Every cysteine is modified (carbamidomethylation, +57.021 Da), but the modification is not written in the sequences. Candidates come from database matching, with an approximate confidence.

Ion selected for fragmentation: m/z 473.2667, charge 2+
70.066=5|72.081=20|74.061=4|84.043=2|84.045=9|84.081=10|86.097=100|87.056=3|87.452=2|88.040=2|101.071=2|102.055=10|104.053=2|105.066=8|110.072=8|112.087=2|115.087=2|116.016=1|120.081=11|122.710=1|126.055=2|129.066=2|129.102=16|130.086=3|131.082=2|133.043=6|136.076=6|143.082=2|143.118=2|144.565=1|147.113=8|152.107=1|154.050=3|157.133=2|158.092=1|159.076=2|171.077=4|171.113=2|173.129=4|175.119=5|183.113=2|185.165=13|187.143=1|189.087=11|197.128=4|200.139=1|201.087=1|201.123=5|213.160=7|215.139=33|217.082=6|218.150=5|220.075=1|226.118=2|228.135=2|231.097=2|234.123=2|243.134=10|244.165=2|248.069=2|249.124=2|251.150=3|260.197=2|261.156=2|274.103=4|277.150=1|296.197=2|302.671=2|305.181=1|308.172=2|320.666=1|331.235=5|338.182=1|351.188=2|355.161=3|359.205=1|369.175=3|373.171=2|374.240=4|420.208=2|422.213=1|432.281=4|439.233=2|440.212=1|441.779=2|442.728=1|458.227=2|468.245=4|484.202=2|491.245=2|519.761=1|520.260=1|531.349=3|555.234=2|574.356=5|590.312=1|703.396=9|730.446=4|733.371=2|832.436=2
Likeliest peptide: LEGDVTLAK, probability 99%
Elemental formula: C41H72N10O15 | Calculated monoisotopic mass: 944.5179 Da | Intensity explained: 54% | Precursor neutral mass: 944.519 Da | Order not shown by the fragments: G3-D4
Identified fragments:
147.113,y1
218.150,y2
331.235,y3
432.281,y4
531.349,y5
703.396,y7
832.436,y8
243.134,b2
129.102,y1-H2O
130.086,y1-NH3
200.139,y2-H2O
201.123,y2-NH3
215.139,a2
373.171,int. GDVT
72.081,imm(V)
74.061,imm(T)
84.045,imm(E-H2O)
84.081,imm(K-NH3)
86.097,imm(L/I)
88.040,imm(D)
102.055,imm(E)

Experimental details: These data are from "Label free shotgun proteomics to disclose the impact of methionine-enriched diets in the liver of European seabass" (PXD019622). This one is from Dicentrarchus labrax. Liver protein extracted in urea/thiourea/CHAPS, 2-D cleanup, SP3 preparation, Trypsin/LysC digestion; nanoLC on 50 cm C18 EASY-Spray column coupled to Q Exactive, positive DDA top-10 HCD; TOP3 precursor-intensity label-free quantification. The digestion used trypsin. What were the spectra measured on? Q Exactive.